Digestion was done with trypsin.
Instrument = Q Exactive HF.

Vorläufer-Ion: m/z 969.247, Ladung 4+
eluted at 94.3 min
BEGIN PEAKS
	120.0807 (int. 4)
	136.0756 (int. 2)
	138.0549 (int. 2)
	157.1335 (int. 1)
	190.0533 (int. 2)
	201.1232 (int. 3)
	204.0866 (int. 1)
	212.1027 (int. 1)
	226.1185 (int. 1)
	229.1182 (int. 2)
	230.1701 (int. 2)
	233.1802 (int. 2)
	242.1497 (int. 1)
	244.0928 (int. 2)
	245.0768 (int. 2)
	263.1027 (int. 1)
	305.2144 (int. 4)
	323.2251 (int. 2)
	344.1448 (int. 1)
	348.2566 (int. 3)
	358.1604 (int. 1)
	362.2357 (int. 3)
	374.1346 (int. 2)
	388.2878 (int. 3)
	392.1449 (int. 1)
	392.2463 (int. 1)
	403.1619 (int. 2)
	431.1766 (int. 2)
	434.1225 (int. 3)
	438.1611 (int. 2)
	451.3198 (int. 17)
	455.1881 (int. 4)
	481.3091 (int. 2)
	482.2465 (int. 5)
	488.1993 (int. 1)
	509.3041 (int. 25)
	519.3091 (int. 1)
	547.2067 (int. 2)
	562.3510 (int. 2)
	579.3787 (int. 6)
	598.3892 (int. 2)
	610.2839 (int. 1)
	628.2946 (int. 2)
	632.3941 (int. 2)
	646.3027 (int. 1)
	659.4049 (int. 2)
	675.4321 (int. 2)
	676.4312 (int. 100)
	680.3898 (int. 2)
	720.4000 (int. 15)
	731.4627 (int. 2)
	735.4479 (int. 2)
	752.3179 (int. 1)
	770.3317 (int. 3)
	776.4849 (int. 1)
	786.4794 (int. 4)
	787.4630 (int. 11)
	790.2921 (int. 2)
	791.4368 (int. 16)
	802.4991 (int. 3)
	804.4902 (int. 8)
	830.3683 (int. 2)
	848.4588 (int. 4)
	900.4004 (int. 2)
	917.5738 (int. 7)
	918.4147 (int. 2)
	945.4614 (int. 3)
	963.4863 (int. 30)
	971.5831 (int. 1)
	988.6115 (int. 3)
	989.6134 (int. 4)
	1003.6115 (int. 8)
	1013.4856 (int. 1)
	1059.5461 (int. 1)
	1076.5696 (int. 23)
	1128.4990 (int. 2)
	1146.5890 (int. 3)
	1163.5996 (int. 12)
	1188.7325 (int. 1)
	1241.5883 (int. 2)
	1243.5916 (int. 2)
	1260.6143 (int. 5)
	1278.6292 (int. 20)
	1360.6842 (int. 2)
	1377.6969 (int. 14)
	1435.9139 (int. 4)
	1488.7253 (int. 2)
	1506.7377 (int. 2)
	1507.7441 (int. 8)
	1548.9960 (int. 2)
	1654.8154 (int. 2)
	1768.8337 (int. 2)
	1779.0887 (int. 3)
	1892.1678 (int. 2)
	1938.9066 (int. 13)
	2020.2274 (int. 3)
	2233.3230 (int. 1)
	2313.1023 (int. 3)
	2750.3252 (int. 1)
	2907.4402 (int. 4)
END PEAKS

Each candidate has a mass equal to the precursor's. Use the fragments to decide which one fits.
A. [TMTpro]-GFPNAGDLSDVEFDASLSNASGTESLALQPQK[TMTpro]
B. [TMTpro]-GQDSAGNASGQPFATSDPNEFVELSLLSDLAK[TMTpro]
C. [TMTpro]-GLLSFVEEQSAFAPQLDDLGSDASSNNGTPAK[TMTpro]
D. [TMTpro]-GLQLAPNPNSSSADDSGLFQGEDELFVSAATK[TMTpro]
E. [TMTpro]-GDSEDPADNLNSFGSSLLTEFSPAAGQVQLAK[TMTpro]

A, namely [TMTpro]-GFPNAGDLSDVEFDASLSNASGTESLALQPQK[TMTpro].

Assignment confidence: 99%
Peak labels:
y1: 451.3198
y2: 579.3787
y3: 676.4312
y4: 804.4902
y5: 917.5738
y6: 988.6115
y8: 1188.7325
b1: 362.2357
b2: 509.3041
b4: 720.4000
b5: 791.4368
b6: 848.4588
b7: 963.4863
b8: 1076.5696
b9: 1163.5996
b10: 1278.6292
b11: 1377.6969
b12: 1506.7377
b14: 1768.8337
y2-NH3: 562.3510
y3-NH3: 659.4049
y4-H2O: 786.4794
y4-NH3: 787.4630
y6-NH3: 971.5831
b8-NH3: 1059.5461
b10-H2O: 1260.6143
b12-H2O: 1488.7253
a2: 481.3091
internal-LS: 201.1232
internal-PN: 212.1027
internal-QP: 226.1185
internal-DL: 229.1182
internal-LQ: 242.1497
internal-AGD: 244.0928
internal-FD: 263.1027
internal-DVE: 344.1448
internal-EFD-H2O: 374.1346
internal-EFD: 392.1449
internal-DLSD: 431.1766
internal-PNAGD: 455.1881
immonium F: 120.0807
intact tag: 305.2144